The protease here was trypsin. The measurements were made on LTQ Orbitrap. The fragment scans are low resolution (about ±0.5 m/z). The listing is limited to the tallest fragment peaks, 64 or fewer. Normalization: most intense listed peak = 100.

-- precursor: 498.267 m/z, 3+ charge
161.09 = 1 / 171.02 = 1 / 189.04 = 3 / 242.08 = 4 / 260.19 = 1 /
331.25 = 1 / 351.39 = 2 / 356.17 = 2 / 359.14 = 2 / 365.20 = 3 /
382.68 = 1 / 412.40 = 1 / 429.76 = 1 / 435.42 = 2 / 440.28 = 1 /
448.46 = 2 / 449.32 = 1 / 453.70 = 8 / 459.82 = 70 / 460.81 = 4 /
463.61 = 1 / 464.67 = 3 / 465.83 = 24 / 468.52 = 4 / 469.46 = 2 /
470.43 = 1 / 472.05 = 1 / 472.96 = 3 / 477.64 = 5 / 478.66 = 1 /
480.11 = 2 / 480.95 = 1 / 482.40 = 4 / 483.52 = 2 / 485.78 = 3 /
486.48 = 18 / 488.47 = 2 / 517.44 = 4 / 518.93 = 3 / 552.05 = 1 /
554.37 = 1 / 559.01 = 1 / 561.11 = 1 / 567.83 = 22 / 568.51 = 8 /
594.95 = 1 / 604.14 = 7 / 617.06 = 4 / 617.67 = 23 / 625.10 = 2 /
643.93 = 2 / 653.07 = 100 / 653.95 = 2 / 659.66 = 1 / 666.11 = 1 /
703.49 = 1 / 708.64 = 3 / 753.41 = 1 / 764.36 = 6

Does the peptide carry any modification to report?
Yes. Present: phosphorylation on S11.

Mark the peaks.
{"b2": 189.04, "b3-H2O": 242.08, "b4": 359.14, "b7++": 365.20, "p-H3PO4+++": 465.83, "y9-H3PO4++": 468.52, "y9++": 517.44, "y10-H3PO4++": 518.93, "y10++": 567.83, "y11++": 617.67, "y12++": 653.07, "y7": 764.36}

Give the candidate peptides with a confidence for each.
STAVTLRPAPS(ph)KGK
Reliability: near certain, 99%
Competing matches: nothing close

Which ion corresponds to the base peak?
The ion y12++ accounts for m/z 653.07: the last 12 residues (AVTLRPAPSKGK), charge 2+.